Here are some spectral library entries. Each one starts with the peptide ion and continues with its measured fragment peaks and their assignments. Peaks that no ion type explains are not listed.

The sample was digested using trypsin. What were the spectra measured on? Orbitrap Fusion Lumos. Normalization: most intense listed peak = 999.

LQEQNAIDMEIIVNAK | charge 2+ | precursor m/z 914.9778
101.071 134 imm Q
129.102 127 y1-H2O
147.113 196 y1
218.150 193 y2
225.123 289 b2-NH3
240.098 235 internal QE-H2O
242.150 999 b2
258.108 822 internal QE
299.171 86 internal NAI
314.145 78 internal QNA
315.166 171 y3-NH3
332.192 629 y3
371.192 507 b3
374.173 88 internal MEI
376.117 274 internal DME
386.166 116 internal QEQ
431.260 694 y4
443.189 142 internal EQNA
487.259 125 internal MEII
489.201 442 internal IDME
544.345 479 y5
596.266 173 b5-NH3
657.429 206 y6
667.304 116 b6-NH3
684.329 134 b6
786.474 123 y7
917.513 254 y8
1032.537 619 y9
1145.623 379 y10
1216.657 229 y11
1330.703 192 y12
Conf.: 0.99

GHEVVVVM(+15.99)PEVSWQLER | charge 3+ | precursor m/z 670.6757
110.071 16 imm H
159.091 28 imm W
167.092 20 a2
175.119 98 y1
195.088 76 b2
199.107 94 internal PE-CO
227.102 152 internal PE
247.110 16 internal VM(+15.99)
304.161 28 y2
311.172 17 b6++
324.130 88 b3
326.171 44 internal PEV
400.217 14 y3-NH3
417.246 48 y3
423.198 147 b4
434.224 16 b8++
494.273 30 a5
504.255 14 b5-H2O
522.266 287 b5
528.277 17 y4-NH3
545.298 53 y4
593.339 29 a6
603.319 14 b6-H2O
621.335 544 b6
692.405 22 a7
720.403 396 b7
731.380 100 y5
803.442 25 b8-CH4SO
818.415 427 y6
867.437 187 b8
917.482 372 y7
1028.517 21 y8-H2O
1046.521 91 y8
1126.557 15 y9-NH3
1143.577 999 y9
1622.883 39 y14-CH4SO
Conf.: 0.99

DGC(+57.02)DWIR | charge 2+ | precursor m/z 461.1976
133.043 352 imm C(cam)
145.061 184 a2
155.045 27 b2-H2O
158.092 30 y1-NH3
159.092 100 imm W
173.056 160 b2
175.119 556 y1
190.065 25 internal GC(+57.02)-CO
218.059 36 internal GC(+57.02)
271.175 114 y2-NH3
274.120 47 internal DW-CO
276.064 76 internal C(+57.02)D
288.202 342 y2
302.112 71 internal DW
315.075 48 b3-H2O
333.086 84 b3
366.168 49 y5-H2O++
448.115 24 b4
457.253 29 y3-NH3
474.281 748 y3
572.285 46 y4-NH3
589.308 999 y4
732.313 37 y5-NH3
749.337 500 y5
806.360 87 y6
Conf.: 0.99

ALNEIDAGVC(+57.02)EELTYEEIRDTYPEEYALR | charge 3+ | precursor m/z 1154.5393
157.133 130 a2
175.118 125 y1
185.128 110 b2
216.097 61 internal NE-CO
226.082 99 internal NE-H2O
228.133 56 internal LN
244.092 283 internal NE
299.170 157 b3
339.166 28 internal LNE-H2O
357.176 131 internal LNE
400.218 57 a4
411.184 68 b4-NH3
419.123 50 internal C(+57.02)EE
428.212 229 b4
472.204 50 internal NEID
522.304 124 y4
651.344 86 y5
877.437 137 y7
1024.471 37 y16++
1040.502 54 y8
1141.543 83 y9
1145.555 45 y18++
1210.078 24 y19++
1256.575 31 y10
1395.640 45 y11-NH3
1461.170 80 y24++
1525.765 167 y12
1654.813 81 y13
1946.924 67 y15
2161.042 159 y17
2562.155 86 y20-NH3
2579.155 740 y20
2678.229 204 y21
2717.228 75 y22-H2O
2735.244 999 y22
2806.281 885 y23
2903.301 108 y24-H2O
2921.306 940 y24
3034.394 304 y25
3146.402 38 y26-NH3
3163.443 58 y26
Conf.: 0.99

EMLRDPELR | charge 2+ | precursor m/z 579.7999
158.092 17 y1-NH3
175.119 82 y1
233.095 28 a2
261.090 19 b2
271.176 19 y2-NH3
288.203 226 y2
315.165 35 y5++
497.276 12 y4-NH3
514.297 388 y4
530.274 26 b4
627.292 45 b5-H2O
629.326 31 y5
645.303 342 b5
768.396 24 y6-NH3
843.404 50 a7
853.381 30 b7-H2O
871.397 189 b7
881.481 38 y7-NH3
956.479 24 a8
984.478 32 b8
1158.591 999 parent
Conf.: 0.99